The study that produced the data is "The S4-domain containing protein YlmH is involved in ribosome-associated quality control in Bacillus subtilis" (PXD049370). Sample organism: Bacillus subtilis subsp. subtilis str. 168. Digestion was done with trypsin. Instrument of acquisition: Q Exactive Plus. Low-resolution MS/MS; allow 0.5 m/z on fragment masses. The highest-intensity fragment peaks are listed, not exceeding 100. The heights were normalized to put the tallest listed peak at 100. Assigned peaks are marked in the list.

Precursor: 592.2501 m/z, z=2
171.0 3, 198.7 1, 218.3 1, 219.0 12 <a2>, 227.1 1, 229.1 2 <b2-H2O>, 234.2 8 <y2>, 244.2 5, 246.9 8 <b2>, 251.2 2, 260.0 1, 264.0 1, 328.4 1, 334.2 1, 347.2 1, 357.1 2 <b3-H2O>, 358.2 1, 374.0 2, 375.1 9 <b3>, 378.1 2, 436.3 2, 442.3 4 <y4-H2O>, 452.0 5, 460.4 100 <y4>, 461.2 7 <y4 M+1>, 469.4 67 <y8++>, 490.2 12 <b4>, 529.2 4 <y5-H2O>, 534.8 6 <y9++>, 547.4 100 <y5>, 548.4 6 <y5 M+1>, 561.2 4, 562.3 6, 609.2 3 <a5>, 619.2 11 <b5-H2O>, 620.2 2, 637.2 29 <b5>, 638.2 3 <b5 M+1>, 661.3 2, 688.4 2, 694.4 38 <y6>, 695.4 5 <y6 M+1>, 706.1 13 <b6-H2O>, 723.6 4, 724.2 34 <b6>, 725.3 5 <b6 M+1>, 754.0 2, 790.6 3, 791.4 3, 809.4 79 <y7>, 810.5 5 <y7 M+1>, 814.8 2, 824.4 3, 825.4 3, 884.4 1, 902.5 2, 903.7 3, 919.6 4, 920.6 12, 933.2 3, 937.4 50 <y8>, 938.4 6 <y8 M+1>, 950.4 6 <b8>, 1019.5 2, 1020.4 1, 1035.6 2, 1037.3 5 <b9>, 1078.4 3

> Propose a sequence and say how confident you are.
{"DMQDFSPESK": "99%"}